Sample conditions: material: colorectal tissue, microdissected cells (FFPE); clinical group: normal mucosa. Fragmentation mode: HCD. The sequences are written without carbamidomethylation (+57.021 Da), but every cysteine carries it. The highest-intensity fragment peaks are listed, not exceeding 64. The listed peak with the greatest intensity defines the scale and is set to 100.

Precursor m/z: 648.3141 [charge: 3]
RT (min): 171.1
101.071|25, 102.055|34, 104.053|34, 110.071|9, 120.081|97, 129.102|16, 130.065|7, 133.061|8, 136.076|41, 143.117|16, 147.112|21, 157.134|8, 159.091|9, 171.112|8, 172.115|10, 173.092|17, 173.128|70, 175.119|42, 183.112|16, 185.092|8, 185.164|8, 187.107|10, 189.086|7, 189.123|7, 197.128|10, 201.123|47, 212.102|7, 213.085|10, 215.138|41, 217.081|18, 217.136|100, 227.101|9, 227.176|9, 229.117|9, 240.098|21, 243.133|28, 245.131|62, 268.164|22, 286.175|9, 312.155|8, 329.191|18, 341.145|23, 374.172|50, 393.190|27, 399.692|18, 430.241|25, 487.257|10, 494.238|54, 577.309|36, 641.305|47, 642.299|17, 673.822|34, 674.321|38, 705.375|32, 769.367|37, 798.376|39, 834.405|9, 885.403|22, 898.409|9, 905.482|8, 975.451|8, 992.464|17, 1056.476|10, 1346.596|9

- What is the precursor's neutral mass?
  First m/z − 1.00728, then × 3: 1941.920 Da.

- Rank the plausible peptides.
  1. MLEILDTAGTEQFTAM[+15.9949]R	0.99

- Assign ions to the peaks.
    101.071 imm Q
  102.055 imm E
  104.053 imm M
  120.081 imm F
  175.119 y1
  217.136 a2
  245.131 b2
  312.155 y5-H2O²⁺
  329.191 y3-CH4SO
  374.172 b3
  393.190 y3
  430.241 y4-CH4SO
  487.257 b4
  494.238 y4
  577.309 y5-CH4SO
  641.305 y5
  769.367 y6
  834.405 y7-CH4SO
  898.409 y7
  1056.476 y9

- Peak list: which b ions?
  b2, b3 and b4.